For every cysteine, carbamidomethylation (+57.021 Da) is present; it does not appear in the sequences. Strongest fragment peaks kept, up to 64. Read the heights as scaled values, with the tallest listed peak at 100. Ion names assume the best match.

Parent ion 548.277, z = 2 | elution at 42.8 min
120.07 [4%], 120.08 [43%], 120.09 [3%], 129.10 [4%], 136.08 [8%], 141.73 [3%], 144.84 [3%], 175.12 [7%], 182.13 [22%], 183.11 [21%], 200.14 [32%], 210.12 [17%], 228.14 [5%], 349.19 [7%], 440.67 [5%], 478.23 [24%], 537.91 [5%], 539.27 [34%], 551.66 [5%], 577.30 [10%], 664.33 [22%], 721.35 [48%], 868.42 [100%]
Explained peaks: 175.12 (y1), 349.19 (y3), 478.23 (y4), 577.30 (y5), 664.33 (y6), 721.35 (y7), 868.42 (y8), 228.14 (b2), 210.12 (b2-H2O), 200.14 (a2), 539.27 (p-H2O++), 120.08 (Imm-F)
Proposed sequence: QVFGSVESSR - 0.99
Elemental formula: C46H74N14O17
Theoretical neutral mass: 1094.5356 Da
Explained intensity: 81%
Cleavages seen: 7 of 9
Protein match: Paraneoplastic antigen Ma1 (PNMA1, Q8ND90)
Organism: Homo sapiens
Neutral mass: 1094.539 Da
Order taken from the database: Q1-V2

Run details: The origin of the sample is Homo sapiens. The technique used to fragment the peptides was HCD.